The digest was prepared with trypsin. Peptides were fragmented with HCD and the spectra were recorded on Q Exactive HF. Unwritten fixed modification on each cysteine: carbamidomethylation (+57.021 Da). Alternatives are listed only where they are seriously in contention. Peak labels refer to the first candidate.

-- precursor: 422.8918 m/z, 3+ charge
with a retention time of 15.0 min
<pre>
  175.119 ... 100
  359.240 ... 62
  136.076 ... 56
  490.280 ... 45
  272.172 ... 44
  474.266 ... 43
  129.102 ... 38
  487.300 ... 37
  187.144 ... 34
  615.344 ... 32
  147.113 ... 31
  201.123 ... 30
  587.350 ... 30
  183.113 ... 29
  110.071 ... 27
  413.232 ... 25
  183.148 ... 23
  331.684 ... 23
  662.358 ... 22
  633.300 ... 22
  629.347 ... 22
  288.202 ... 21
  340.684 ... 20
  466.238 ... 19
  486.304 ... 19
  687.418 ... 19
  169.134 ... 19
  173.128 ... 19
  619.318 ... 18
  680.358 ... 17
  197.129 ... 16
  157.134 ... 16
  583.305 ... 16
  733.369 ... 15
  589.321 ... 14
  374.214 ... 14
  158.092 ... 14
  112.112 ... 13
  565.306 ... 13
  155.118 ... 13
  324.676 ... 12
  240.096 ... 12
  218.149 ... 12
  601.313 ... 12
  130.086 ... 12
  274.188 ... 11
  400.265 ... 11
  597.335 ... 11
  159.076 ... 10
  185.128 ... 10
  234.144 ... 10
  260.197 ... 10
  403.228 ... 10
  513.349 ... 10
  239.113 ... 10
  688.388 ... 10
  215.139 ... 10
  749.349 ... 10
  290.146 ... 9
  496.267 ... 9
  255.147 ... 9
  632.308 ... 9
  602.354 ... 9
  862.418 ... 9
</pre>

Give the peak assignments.
y1 175.119
y2 288.202
y3 359.240
y4 490.280
y5 619.318
y6 733.369
y7 862.418
b5^2 324.676
y1-NH3 158.092
y5-H2O 601.313
immonium Y 136.076

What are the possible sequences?
1) LKYENEMALR: 90%

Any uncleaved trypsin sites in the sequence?
1: after K2.

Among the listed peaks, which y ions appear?
y1, y2, y3, y4, y5, y6 and y7.